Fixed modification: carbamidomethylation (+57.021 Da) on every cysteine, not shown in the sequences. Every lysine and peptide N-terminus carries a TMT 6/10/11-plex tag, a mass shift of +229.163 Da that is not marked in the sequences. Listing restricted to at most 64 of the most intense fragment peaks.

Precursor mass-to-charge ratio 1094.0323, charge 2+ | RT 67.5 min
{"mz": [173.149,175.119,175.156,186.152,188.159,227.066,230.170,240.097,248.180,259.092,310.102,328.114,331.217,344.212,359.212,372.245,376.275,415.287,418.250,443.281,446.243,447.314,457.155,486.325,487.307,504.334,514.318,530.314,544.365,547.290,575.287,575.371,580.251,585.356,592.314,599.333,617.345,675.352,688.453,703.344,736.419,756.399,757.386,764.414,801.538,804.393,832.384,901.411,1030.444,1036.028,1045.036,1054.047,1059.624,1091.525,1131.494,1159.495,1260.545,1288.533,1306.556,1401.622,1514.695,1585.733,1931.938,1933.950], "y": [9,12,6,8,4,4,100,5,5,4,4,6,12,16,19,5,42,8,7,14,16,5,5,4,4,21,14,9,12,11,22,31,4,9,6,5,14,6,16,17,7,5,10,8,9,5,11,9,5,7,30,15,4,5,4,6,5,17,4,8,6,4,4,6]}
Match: ESEQES(+79.97)EEEILAQK
Confidence: 99%
PTMs: phosphorylation on S6; Formula: C83[13C]8H150N19[15N]2O38P; Calculated mass: 2186.0397 Da; Mass error: +4.7 ppm; Share of listed intensity explained: 64%; Bond coverage: 11 of 13; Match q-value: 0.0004; Species: Homo sapiens; Order not shown by the fragments: S6-E7
Peak annotations:
whole tag 230.170
int(EE) 259.092
a1 331.217
b1 359.212
y1 376.275
a2 418.250
b2 446.243
y2-H2O 486.325
y2-NH3 487.307
y2 504.334
y7^2 530.314
a3 547.290
b3 575.287
y3 575.371
a4 675.352
y4 688.453
b4 703.344
y5 801.538
a5 804.393
b5 832.384
b6-H3PO4 901.411
b7-H3PO4 1030.444
p-H3PO4^2 1045.036
y7 1059.624
b8-H3PO4 1159.495
b9-H3PO4 1288.533
b10-H3PO4 1401.622
b11-H3PO4 1514.695
b12-H3PO4 1585.733

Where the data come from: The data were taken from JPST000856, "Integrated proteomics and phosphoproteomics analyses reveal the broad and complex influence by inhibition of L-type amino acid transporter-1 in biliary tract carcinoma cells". Species of origin: Homo sapiens. Recorded for this sample: strain: KKU-055; material: biliary tract cancer cells; extract: IMAC phosphopeptide enrichment. The protein sample was treated with trypsin for digestion. Acquisition was done on Q Exactive.